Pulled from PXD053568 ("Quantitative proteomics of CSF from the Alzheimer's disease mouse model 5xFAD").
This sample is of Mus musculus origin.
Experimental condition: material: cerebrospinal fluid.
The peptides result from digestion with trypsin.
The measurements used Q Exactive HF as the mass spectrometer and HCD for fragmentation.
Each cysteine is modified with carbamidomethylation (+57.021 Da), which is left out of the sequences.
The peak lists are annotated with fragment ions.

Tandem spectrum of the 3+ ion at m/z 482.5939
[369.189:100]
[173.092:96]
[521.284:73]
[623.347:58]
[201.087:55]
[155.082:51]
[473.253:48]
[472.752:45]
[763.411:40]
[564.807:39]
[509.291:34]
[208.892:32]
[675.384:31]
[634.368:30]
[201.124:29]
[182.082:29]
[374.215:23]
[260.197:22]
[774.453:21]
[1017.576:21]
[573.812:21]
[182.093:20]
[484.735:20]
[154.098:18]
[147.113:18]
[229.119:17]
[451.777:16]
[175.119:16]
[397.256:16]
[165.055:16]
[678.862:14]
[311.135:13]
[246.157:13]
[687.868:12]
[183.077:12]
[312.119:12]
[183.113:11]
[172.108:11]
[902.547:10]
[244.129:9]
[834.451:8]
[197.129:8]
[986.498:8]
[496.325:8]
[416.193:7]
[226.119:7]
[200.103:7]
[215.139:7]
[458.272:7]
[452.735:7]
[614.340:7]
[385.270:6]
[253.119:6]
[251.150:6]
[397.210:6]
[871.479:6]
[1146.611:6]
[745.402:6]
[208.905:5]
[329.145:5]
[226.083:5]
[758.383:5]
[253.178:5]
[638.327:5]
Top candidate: no confident match